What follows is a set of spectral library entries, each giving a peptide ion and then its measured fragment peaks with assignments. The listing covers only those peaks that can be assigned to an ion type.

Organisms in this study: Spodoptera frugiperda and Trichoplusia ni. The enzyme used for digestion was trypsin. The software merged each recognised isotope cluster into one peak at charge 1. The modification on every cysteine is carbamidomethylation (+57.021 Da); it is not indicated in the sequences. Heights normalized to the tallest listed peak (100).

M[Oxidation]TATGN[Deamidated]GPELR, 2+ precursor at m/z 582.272
mz[175.119]=67 "y1"
mz[249.091]=71 "b2"
mz[571.324]=94 "y5"
mz[743.368]=61 "y7"
mz[844.413]=100 "y8"
mz[915.458]=39 "y9"
How sure: confident

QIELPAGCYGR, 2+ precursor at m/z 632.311
mz[136.076]=3 "imm(Y)"
mz[175.119]=5 "y1"
mz[214.155]=14 "a2"
mz[224.140]=4 "b2-H2O"
mz[225.123]=6 "b2-NH3"
mz[242.150]=4 "b2"
mz[353.181]=5 "b3-H2O"
mz[354.167]=3 "b3-NH3"
mz[371.196]=12 "b3"
mz[390.676]=11 "y7 2+"
mz[612.258]=5 "y5"
mz[623.306]=6 "prec-H2O 2+"
mz[780.346]=100 "y7"
mz[893.435]=13 "y8"
mz[1022.474]=33 "y9"
How sure: confident

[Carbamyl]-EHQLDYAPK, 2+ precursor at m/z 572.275
mz[129.103]=15 "y1-H2O"
mz[130.086]=6 "y1-NH3"
mz[136.077]=7 "imm(Y)"
mz[226.156]=12 "y2-H2O"
mz[244.166]=100 "y2"
mz[310.115]=25 "b2"
mz[438.177]=26 "b3"
mz[478.267]=12 "y4"
mz[563.772]=11 "prec-NH3 2+"
mz[666.285]=31 "b5"
mz[706.389]=23 "y6"
mz[829.354]=11 "b6"
mz[834.443]=36 "y7"
mz[900.387]=9 "b7"
mz[971.498]=68 "y8"
How sure: fairly confident

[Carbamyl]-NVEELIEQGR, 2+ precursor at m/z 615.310
mz[158.056]=55 "b1"
mz[175.119]=12 "y1"
mz[186.087]=6 "int QG"
mz[232.140]=11 "y2"
mz[257.125]=25 "b2"
mz[259.093]=11 "int EE"
mz[358.163]=12 "int VEE"
mz[360.200]=22 "y3"
mz[369.143]=9 "b3-NH3"
mz[386.166]=18 "b3"
mz[472.213]=6 "y4-NH3"
mz[489.242]=45 "y4"
mz[602.326]=66 "y5"
mz[715.410]=61 "y6"
mz[826.441]=6 "y7-H2O"
mz[844.452]=79 "y7"
mz[955.481]=6 "y8-H2O"
mz[973.493]=100 "y8"
mz[1072.564]=25 "y9"
How sure: fairly confident